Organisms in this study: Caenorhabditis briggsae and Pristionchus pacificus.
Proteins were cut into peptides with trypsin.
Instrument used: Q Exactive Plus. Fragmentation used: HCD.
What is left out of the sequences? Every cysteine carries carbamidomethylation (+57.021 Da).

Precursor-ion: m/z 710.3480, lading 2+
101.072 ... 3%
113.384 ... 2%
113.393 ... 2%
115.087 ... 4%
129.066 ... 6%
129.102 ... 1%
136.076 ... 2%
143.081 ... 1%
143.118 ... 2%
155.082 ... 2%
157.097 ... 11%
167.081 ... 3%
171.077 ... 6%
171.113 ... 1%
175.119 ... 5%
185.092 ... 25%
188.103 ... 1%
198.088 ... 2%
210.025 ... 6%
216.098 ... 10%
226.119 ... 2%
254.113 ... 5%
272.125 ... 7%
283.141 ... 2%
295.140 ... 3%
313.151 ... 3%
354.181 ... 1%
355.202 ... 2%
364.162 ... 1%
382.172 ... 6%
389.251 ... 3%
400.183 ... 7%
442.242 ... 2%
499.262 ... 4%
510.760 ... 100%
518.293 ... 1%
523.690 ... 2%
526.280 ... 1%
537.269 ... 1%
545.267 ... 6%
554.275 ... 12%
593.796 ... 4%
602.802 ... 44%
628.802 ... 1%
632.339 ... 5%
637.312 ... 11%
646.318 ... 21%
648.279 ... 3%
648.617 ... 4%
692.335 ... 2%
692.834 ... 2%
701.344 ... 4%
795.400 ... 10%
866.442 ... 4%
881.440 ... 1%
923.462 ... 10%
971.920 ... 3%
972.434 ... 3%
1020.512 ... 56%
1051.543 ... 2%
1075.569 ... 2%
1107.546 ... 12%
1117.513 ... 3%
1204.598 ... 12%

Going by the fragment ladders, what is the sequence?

The precursor m/z of 710.3480 at charge 2+ translates to a neutral mass of 1418.681 Da.

y series, read from the C-terminus, beginning at water plus a proton (19.018):
y1 175.119: +156.101 = R
y3 389.251: +214.132 = a mass that would fit L/I + T
y4 518.293: +129.042 = E
y5 632.339: +114.046 = N
y6 795.400: +163.061 = Y
y7 866.442: +71.042 = A
y8 923.462: +57.020 = G
y9 1020.512: +97.050 = P
y10 1107.546: +87.034 = S
y11 1204.598: +97.052 = P
From the last y ion to the intact peptide (MH+): 215.09 = a mass that would fit N + T, or Q + S

b ions in order from the N-terminus, measured from a proton (1.007):
b ion 129.066: +128.059 = a mass that would fit Q, or A + G
b ion 216.098: +87.032 = S
b ion 313.151: +97.053 = P
b ion 400.183: +87.032 = S

Sequence with mass gaps: [128.059 Da]SPSPGAYNE[214.132 Da]R.

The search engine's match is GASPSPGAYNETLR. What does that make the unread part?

128.059: GA, 128.059 by calculation
214.132: TL, 214.132 by calculation
Peptide mass: 1418.679 Da (calculated).

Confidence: very high
Peak annotations: 510.760 [y9++] | 1020.512 [y9] | 602.802 [y11++] | 185.092 [internal SP] | 646.318 [y12++] | 1204.598 [y11] | 1107.546 [y10] | 554.275 [y10++] | 637.312 [y12-H2O++] | 157.097 [internal SP-CO] | 795.400 [y6] | 216.098 [b3] | 923.462 [y8] | 272.125 [internal SPS] | 400.183 [b5] | 545.267 [y10-H2O++] | 129.066 [b2] | 382.172 [b5-H2O] | 632.339 [y5] | 175.119 [y1] | 254.113 [internal SPS-H2O] | 593.796 [y11-H2O++] | 866.442 [y7] | 701.344 [precursor-H2O++] | 313.151 [b4] | 167.081 [internal SP-H2O] | 101.072 [a2] | 295.140 [b4-H2O] | 389.251 [y3] | 226.119 [internal PGA] | 136.076 [Y immonium] | 155.082 [internal PG] | 198.088 [b3-H2O] | 188.103 [a3] | 518.293 [y4]